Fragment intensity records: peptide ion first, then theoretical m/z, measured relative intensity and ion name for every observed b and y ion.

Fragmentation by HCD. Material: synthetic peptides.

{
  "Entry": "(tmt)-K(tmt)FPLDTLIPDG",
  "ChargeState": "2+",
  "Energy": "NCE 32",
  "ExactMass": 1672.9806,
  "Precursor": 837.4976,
  "mass_to_charge": [191.066, 288.119, 401.203, 530.334, 580.858, 587.428, 637.400, 693.942, 734.497, 799.982, 944.633, 1059.660, 1160.708, 1273.792, 1386.876],
  "RelativeIntensity": [1, 49, 4, 41, 60, 6, 100, 34, 5, 2, 1, 6, 5, 11, 8],
  "annotation": ["y2", "y3", "y4", "b5 2+", "b6 2+", "b1", "b7 2+", "b8 2+", "b2", "b10 2+", "b4", "b5", "b6", "b7", "b8"]
}

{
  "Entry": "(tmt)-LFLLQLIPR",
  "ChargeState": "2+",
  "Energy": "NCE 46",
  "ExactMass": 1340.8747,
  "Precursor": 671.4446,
  "mass_to_charge": [175.119, 272.172, 343.254, 385.256, 490.323, 498.340, 603.407, 626.398, 716.491, 739.482, 844.549, 852.567, 957.633, 999.635],
  "RelativeIntensity": [32, 50, 49, 8, 64, 8, 100, 5, 67, 8, 51, 6, 5, 10],
  "annotation": ["y1", "y2", "b1", "y3", "b2", "y4", "b3", "y5", "b4", "y6", "b5", "y7", "b6", "y8"]
}

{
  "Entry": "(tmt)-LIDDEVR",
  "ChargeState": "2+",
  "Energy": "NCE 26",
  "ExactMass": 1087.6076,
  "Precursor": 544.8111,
  "mass_to_charge": [175.119, 274.187, 403.230, 518.257, 571.365, 686.392, 815.435, 914.503],
  "RelativeIntensity": [18, 100, 36, 36, 45, 45, 73, 9],
  "annotation": ["y1", "y2", "y3", "y4", "b3", "b4", "b5", "b6"]
}

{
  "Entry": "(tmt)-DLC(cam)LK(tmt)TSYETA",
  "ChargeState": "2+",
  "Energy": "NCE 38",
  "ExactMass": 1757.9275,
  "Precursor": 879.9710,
  "mass_to_charge": [191.103, 345.197, 458.281, 544.831, 595.354, 618.312, 638.870, 720.402, 731.396, 784.923, 835.447, 1028.546, 1141.630, 1301.661, 1414.745],
  "RelativeIntensity": [6, 100, 28, 23, 16, 56, 20, 10, 23, 19, 4, 6, 3, 3, 3],
  "annotation": ["y2", "b1", "b2", "b5 2+", "b6 2+", "b3", "b7 2+", "b8 2+", "b4", "b9 2+", "b10 2+", "y7", "y8", "y9", "y10"]
}